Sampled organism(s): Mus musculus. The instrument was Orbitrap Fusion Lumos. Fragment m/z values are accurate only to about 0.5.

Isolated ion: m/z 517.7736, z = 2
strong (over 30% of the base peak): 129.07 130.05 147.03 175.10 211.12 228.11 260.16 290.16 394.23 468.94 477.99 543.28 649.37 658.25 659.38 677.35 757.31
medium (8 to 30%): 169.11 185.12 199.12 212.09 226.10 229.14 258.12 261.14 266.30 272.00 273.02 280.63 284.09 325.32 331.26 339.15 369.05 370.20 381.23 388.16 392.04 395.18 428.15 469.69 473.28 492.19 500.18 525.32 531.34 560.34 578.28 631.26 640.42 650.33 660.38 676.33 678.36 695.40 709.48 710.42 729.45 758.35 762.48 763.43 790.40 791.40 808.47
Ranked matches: {"ARPS[Phospho]PSVIK": 0.99}
Formula: C42H76N13O15P; Calculated monoisotopic mass: 1033.5321 Da; Matched intensity: 55%; Neutral mass: 1033.533 Da
Labelled peaks: 129.07 (y(1)-H2O); 147.03 (y(1)); 211.12 (b(2)-NH3); 228.11 (b(2)); 260.16 (y(2)); 325.32 (b(3)); 394.23 (b(4)-H3PO4); 395.18 (b(4)-H3PO4 13C); 468.94 (prec-H3PO4++); 492.19 (b(4)); 525.32 (y(5)-H2O); 543.28 (y(5)); 578.28 (b(6)-H3PO4); 658.25 (b(6)-H2O); 676.33 (b(6)); 677.35 (b(7)-H3PO4); 678.36 (b(7)-H3PO4 13C); 709.48 (y(7)-H3PO4); 757.31 (b(7)-H2O); 758.35 (b(7)-H2O 13C); 790.40 (b(8)-H3PO4 or y(7)-NH3)